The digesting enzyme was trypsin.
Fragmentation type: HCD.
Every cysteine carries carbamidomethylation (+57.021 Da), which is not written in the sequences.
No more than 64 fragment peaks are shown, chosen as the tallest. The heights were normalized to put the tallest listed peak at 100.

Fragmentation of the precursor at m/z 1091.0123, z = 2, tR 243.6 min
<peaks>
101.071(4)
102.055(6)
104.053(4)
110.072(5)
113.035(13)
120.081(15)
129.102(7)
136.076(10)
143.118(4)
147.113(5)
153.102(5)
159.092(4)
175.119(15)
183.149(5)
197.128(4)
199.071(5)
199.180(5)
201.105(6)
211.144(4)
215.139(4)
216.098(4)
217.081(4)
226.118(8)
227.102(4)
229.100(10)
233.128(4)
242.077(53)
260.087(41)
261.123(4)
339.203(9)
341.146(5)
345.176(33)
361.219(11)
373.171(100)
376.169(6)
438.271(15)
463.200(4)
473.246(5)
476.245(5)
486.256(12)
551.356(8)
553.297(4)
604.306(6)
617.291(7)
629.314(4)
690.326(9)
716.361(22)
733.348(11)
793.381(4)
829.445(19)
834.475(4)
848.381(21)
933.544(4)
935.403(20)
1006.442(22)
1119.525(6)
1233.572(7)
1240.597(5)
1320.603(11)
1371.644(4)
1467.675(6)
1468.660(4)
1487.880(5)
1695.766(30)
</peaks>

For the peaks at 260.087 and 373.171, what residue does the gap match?
The distance between the peaks is 113.084, which fits the residue mass of leucine or isoleucine (L/I), 113.084.

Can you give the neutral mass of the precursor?
The value is 2180.010 Da, the product of (m/z − 1.00728) and 2.

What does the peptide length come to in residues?
A total of 19 residues.

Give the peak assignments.
m/z 175.119: y1
m/z 361.219: y3
m/z 476.245: y4
m/z 604.306: y5
m/z 733.348: y6
m/z 848.381: y7
m/z 935.403: y8
m/z 1006.442: y9
m/z 1119.525: y10
m/z 1233.572: y11
m/z 617.291: y11 2+
m/z 1320.603: y12
m/z 1467.675: y13
m/z 1695.766: y15
m/z 260.087: b2
m/z 373.171: b3
m/z 486.256: b4
m/z 242.077: b2-H2O
m/z 345.176: a3
m/z 183.149: internal IP-CO
m/z 201.105: internal PM-CO
m/z 211.144: internal IP
m/z 229.100: internal PM
m/z 376.169: internal PMF
m/z 463.200: internal PMFS
m/z 690.326: internal PMFSNL
m/z 101.071: immonium Q
m/z 102.055: immonium E
m/z 104.053: immonium M
m/z 120.081: immonium F

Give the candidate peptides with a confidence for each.
(carb)-SEIIPMFSNLASDEQDSVR
Probability: 0.99
Alternatives: none close